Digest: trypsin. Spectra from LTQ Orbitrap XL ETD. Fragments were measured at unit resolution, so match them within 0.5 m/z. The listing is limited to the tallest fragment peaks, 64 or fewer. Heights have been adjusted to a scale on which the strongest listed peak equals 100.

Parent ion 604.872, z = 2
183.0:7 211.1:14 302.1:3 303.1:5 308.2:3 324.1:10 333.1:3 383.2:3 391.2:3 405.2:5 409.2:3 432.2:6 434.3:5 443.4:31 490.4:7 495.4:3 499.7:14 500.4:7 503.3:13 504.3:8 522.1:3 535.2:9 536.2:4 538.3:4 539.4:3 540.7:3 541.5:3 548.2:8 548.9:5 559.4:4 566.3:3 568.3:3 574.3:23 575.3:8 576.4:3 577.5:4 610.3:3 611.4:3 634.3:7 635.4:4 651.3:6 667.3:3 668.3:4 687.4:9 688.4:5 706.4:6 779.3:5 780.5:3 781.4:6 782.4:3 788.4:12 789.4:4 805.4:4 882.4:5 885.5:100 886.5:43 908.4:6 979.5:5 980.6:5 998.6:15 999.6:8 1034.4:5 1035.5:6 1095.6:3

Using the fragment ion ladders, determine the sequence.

The precursor at m/z 604.872 with charge 2+ has a neutral mass of 1207.729 Da.

y ladder, starting at 19.018 for water plus a proton, read from the C-terminus:
y 333.1: +314.1 = a gap that fits K/Q + W (order open)
y 432.2: +99.1 = V
y 503.3: +71.1 = A
y 574.3: +71.0 = A
y 687.4: +113.1 = L/I
y 788.4: +101.0 = T
y 885.5: +97.1 = P
y 998.6: +113.1 = L/I
y 1095.6: +97.0 = P
Difference between MH+ and the last y ion: 113.1 = L/I

From the N-terminus, the b series, with one proton (1.007) as its origin:
b2 211.1: +210.1 = a gap that fits L/I + P (order open)
b3 324.1: +113.0 = L/I
b 635.4: +311.3 = a gap that this step does not resolve
b 706.4: +71.0 = A

That gives LPLPTLAAV(314.1 Da); these steps do not settle the rest. L is written for L/I.

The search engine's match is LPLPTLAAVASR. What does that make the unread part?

The gap of 314.1 is ASR, calculated 314.170.
Calculated mass 1207.729 Da; observed 1207.729 Da.

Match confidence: high, 99%
Peak identities:
183.0 → a2
211.1 → b2
324.1 → b3
333.1 → y3
432.2 → y4
443.4 → y9^2
499.7 → y10^2
503.3 → y5
574.3 → y6
575.3 → y6 13C
635.4 → b6
687.4 → y7
706.4 → b7
788.4 → y8
789.4 → y8 13C
885.5 → y9
886.5 → y9 13C
998.6 → y10
999.6 → y10 13C
1095.6 → y11